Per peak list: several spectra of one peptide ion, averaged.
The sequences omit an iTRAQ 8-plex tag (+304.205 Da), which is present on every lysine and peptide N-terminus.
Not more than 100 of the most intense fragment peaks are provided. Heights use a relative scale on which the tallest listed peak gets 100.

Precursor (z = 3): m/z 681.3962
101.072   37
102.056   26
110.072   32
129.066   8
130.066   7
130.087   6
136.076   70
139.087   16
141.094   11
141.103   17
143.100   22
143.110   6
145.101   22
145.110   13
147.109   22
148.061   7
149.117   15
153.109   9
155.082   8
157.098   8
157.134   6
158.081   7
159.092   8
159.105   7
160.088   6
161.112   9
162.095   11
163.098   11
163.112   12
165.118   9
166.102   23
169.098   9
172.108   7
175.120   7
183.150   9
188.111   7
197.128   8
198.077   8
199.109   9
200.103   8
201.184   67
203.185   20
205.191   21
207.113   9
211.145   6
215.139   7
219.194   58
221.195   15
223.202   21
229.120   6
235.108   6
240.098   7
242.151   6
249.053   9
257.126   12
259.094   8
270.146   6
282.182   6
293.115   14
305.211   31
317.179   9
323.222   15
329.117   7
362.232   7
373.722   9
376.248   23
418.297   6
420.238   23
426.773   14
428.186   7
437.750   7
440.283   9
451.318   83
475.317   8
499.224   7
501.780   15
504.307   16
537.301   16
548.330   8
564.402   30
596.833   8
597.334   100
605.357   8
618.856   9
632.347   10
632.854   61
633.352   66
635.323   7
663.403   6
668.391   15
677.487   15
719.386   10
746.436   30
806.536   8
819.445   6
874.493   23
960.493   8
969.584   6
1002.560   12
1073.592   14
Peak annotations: y1 (451.318), y2 (564.402), y3 (677.487), y4 (806.536), y5 (969.584), b1 (376.248), b2 (504.307), b3 (633.352), b4 (746.436), b5 (874.493), b6 (1002.560), b7 (1073.592), a3 (605.357), Q immonium (101.072), E immonium (102.056), Y immonium (136.076), whole tag (305.211)
First choice: AQEIQQAYELIK
Probability correct: 99%
Mods: only the fixed ones
Elemental formula: C78[13C]14H152N22[15N]2O27
Calculated monoisotopic mass: 2041.1669 Da
Share of listed intensity explained: 31%
Bond coverage: 11 of 11
Taxon: Escherichia coli

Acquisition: The sample is from Escherichia coli. Fragmentation mode: HCD.